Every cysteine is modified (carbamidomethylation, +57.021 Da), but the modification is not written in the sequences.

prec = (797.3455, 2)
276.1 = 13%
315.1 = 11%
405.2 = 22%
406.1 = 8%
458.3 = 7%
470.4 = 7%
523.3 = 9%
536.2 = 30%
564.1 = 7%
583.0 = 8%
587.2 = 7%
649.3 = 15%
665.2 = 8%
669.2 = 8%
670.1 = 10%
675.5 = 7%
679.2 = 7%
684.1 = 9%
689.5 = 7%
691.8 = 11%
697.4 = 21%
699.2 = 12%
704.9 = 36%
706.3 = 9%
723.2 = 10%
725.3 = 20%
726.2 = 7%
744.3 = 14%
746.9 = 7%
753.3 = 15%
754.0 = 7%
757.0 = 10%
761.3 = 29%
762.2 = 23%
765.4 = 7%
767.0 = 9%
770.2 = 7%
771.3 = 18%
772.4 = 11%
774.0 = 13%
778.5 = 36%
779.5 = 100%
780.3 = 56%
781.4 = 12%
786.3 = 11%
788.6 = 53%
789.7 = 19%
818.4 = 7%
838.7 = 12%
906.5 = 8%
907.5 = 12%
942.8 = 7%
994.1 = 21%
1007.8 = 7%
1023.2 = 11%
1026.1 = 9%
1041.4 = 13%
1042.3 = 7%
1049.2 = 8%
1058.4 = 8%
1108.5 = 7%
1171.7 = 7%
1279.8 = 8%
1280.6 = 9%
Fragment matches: 276.1 = y2; 315.1 = b3; 405.2 = y3; 406.1 = y3+i; 458.3 = a5; 536.2 = y4; 583.0 = b6-NH3; 649.3 = y5; 669.2 = b7-H2O; 670.1 = b7-NH3; 704.9 = y12²⁺; 761.3 = y6-NH3; 778.5 = y6; 788.6 = parent-H2O²⁺; 907.5 = y7; 1041.4 = b10-NH3; 1042.3 = b10-NH3+i; 1058.4 = b10; 1108.5 = y9
Possible identities: {"GQEGNNSEELMETR": 0.99}
Elemental formula: C61H100N20O28S | Calculated mass: 1592.6737 Da | Mass error: +1.7 ppm | Matched intensity: 35% | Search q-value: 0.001 | Neutral mass: 1592.676 Da | Residues whose order the peaks leave open: G1-Q2, G4-N5, N6-S7, T13-R14

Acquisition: The proteins were cleaved with trypsin. Ions fragmented via CID. Expect fragment mass errors of up to 0.5 m/z.